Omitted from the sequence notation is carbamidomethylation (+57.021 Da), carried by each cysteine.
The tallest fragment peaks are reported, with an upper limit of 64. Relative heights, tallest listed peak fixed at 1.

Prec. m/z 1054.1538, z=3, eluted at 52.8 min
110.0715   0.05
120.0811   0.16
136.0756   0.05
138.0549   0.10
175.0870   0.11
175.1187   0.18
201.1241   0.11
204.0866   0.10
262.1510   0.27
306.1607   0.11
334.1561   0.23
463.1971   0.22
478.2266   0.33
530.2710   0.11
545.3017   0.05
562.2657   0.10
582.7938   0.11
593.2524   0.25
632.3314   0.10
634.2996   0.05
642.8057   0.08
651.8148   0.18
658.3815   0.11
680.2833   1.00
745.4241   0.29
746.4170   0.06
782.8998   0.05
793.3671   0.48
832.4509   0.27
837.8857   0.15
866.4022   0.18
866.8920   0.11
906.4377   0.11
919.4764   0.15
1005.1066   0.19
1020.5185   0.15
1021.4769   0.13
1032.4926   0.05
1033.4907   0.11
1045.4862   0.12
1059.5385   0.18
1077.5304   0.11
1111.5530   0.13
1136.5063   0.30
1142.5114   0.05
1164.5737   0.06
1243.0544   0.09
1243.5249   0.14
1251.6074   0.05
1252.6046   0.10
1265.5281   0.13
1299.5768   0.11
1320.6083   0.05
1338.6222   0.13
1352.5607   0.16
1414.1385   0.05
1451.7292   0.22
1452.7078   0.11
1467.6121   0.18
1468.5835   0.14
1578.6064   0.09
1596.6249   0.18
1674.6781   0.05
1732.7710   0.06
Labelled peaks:
175.1187	y1
262.1510	y2
478.2266	y4
593.2524	y5
680.2833	y6
793.3671	y7
906.4377	y8
1021.4769	y9
1136.5063	y10
1265.5281	y11
1352.5607	y12
1467.6121	y13
1596.6249	y14
545.3017	b5
632.3314	b6
745.4241	b7
832.4509	b8
919.4764	b9
1020.5185	b10
1164.5737	b12
582.7938	b12 2+
1251.6074	b13
1451.7292	b15
782.8998	b16 2+
1299.5768	y25-H2O 2+
1059.5385	b11-H2O
530.2710	b11-H2O 2+
201.1241	int(LS)
Putative IDs:
1) RLSTSSLSSTGSSSLLEDSEDDLLSDSESR 99%
Elemental formula: C125H210N36O59
Taxon: Mus musculus

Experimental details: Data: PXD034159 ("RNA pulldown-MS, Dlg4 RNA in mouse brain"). The biological material was derived from Mus musculus. The sample: material: brain lysate; extract: RNA pulldown eluate (biotin elution). Protein cleavage by trypsin. Tandem mass spectra were obtained on Q Exactive HF.